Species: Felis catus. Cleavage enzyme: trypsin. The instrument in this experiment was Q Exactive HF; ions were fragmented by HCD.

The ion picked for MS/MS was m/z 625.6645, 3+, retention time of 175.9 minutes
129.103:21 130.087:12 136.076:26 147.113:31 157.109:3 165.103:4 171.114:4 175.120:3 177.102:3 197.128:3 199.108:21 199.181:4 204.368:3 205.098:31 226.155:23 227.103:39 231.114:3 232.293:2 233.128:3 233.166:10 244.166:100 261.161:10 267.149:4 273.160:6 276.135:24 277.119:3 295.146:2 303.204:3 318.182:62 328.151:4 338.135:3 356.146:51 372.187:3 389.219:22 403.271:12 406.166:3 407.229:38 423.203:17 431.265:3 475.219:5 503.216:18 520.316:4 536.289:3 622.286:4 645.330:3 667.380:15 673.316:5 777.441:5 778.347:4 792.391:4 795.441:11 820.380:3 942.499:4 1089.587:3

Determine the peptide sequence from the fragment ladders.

The precursor ion (m/z 625.6645, charge 3+) has a neutral mass of 1873.972 Da.

From the C-terminus, the y series, with water plus one proton (19.018) as its origin:
y1 147.113: +128.095 = K
y2 244.166: +97.053 = P
y3 407.229: +163.063 = Y
y4 520.316: +113.087 = L/I
y5 667.380: +147.064 = F
y6 795.441: +128.061 = Q
y8 1089.587: +294.146 = a gap consistent with F + F
Spacing between the final y ion and MH+: 785.39 = a stretch that the mass alone does not identify

Here is the b series, read from the N-terminus and starting from a proton (1.007):
b2 205.098: +204.091 = a mass that would fit F + G
b3 318.182: +113.084 = L/I
b4 431.265: +113.083 = L/I

Across the two ladders, b 431.265 to the complement of y 1089.587: 355.13 = a stretch that the mass alone does not identify

That gives (204.091 Da)LL(355.13 Da)(294.146 Da)QFLYPK; these steps do not settle the rest. Each L may be isoleucine.

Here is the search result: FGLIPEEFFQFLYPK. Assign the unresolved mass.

FG weighs 204.090, for the gap of 204.091.
PEE weighs 355.138, for the gap of 355.13.
FF weighs 294.137, for the gap of 294.146.
Its calculated mass is 1873.965 Da, and the precursor gives 1873.972.

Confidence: 99%
Annotation:
244.166	y2
318.182	b3
356.146	internal PEE
227.103	internal PE
407.229	y3
205.098	b2
147.113	y1
136.076	Y immonium
276.135	internal FQ
226.155	y2-H2O
389.219	y3-H2O
129.103	y1-H2O
199.108	internal PE-CO
503.216	internal PEEF
423.203	internal FFQ
667.380	y5
130.087	y1-NH3
403.271	a4
795.441	y6
261.161	internal FL
233.166	internal FL-CO
520.316	y4
778.347	internal PEEFFQ
171.114	internal GL
267.149	internal FF-CO
536.289	internal FQFL
431.265	b4
1089.587	y8
338.135	internal PEE-H2O
177.102	a2
277.119	internal EF
295.146	internal FF